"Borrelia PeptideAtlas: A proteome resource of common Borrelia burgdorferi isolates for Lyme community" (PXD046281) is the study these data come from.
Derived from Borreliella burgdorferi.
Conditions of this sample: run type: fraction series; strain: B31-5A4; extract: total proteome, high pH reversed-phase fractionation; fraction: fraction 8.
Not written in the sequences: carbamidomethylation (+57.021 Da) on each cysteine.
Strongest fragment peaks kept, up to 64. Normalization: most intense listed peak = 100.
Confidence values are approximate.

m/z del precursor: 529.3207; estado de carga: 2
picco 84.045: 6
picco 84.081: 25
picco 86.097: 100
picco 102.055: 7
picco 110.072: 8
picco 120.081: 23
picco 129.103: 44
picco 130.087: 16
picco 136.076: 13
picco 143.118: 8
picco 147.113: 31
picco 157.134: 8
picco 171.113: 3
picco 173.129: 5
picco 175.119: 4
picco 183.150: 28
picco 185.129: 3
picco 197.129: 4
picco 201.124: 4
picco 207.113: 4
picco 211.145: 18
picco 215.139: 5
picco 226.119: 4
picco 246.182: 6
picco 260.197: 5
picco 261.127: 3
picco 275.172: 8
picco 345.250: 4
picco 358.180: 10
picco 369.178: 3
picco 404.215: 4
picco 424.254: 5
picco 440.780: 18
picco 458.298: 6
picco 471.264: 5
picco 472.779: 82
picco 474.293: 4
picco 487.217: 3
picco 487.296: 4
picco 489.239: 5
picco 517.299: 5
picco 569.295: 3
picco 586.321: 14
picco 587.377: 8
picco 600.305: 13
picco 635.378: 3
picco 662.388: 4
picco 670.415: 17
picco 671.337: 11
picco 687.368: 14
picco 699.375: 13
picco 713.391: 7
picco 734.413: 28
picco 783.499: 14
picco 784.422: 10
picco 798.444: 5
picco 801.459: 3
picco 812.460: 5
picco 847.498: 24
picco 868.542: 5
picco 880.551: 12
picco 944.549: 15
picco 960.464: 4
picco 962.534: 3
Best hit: IPIM(ox)IEVVK - almost certain, 99%
Chemical formula: C49H88N10O13S
Calculated monoisotopic mass: 1056.6253 Da
Explained intensity: 73%
Bonds covered: 8 of 8
Observed mass: 1056.627 Da
Order not fixed by the main ion series: none
Annotated peaks:
picco 84.045: 6 <immonium E-H2O>
picco 84.081: 25 <immonium K-NH3>
picco 86.097: 100 <immonium L/I>
picco 102.055: 7 <immonium E>
picco 110.072: 8 <?>
picco 120.081: 23 <?>
picco 129.103: 44 <y1-H2O>
picco 130.087: 16 <y1-NH3>
picco 136.076: 13 <?>
picco 143.118: 8 <?>
picco 147.113: 31 <y1>
picco 157.134: 8 <?>
picco 171.113: 3 <?>
picco 173.129: 5 <?>
picco 175.119: 4 <?>
picco 183.150: 28 <a2>
picco 185.129: 3 <?>
picco 197.129: 4 <?>
picco 201.124: 4 <?>
picco 207.113: 4 <?>
picco 211.145: 18 <b2>
picco 215.139: 5 <?>
picco 226.119: 4 <?>
picco 246.182: 6 <y2>
picco 260.197: 5 <?>
picco 261.127: 3 <internal IM(ox)>
picco 275.172: 8 <?>
picco 345.250: 4 <y3>
picco 358.180: 10 <internal PIM(ox)>
picco 369.178: 3 <?>
picco 404.215: 4 <?>
picco 424.254: 5 <y7++>
picco 440.780: 18 <y8-CH4SO++>
picco 458.298: 6 <?>
picco 471.264: 5 <b4>
picco 472.779: 82 <y8++>
picco 474.293: 4 <y4>
picco 487.217: 3 <?>
picco 487.296: 4 <?>
picco 489.239: 5 <internal M(ox)IEV>
picco 517.299: 5 <?>
picco 569.295: 3 <?>
picco 586.321: 14 <?>
picco 587.377: 8 <y5>
picco 600.305: 13 <internal PIM(ox)IE>
picco 635.378: 3 <?>
picco 662.388: 4 <?>
picco 670.415: 17 <y6-CH4SO>
picco 671.337: 11 <?>
picco 687.368: 14 <?>
picco 699.375: 13 <internal PIM(ox)IEV>
picco 713.391: 7 <b6>
picco 734.413: 28 <y6>
picco 783.499: 14 <y7-CH4SO>
picco 784.422: 10 <?>
picco 798.444: 5 <?>
picco 801.459: 3 <?>
picco 812.460: 5 <b7>
picco 847.498: 24 <y7>
picco 868.542: 5 <?>
picco 880.551: 12 <y8-CH4SO>
picco 944.549: 15 <y8>
picco 960.464: 4 <?>
picco 962.534: 3 <?>